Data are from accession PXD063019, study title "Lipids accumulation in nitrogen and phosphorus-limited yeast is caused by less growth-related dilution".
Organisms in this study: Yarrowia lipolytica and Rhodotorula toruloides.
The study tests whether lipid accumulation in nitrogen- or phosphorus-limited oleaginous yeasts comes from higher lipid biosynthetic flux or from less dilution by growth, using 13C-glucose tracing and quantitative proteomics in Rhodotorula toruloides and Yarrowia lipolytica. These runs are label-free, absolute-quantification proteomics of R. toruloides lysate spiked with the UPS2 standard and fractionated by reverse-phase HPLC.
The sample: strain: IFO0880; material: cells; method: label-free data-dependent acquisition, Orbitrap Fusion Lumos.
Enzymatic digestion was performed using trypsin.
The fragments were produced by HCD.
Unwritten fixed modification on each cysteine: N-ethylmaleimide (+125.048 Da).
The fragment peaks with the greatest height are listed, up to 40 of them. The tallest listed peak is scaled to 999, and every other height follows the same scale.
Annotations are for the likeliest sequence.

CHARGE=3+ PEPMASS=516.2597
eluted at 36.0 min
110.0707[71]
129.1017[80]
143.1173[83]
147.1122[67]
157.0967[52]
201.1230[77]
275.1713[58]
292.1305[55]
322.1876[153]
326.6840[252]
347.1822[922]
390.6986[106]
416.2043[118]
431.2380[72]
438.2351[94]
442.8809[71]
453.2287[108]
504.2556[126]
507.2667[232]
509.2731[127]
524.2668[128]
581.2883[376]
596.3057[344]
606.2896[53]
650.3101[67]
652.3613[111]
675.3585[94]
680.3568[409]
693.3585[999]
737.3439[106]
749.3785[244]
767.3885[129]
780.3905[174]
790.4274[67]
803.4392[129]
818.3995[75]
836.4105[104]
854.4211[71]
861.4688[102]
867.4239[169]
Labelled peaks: 110.07 = H immonium | 129.10 = y1-H2O | 147.11 = y1 | 157.10 = internal GV | 275.17 = y2 | 292.13 = internal YQ | 322.19 = b3 | 347.18 = y6²⁺ | 390.70 = y7²⁺ | 438.24 = y3 | 453.23 = b4 | 509.27 = y4 | 524.27 = b5 | 581.29 = b6 | 596.31 = y5 | 652.36 = a7 | 680.36 = b7 | 693.36 = y6 | 749.38 = b8-H2O | 767.39 = b8 | 780.39 = y7 | 836.41 = b9-H2O | 854.42 = b9 | 867.42 = y8
Proposed peptides:
- ALHMAGVSSPSAYQK (confident, 99%)
Modifications: none
Calculated mass: 1545.7610 Da
Precursor error: -2.4 ppm
Matched intensity: 75%
Neutral mass: 1545.757 Da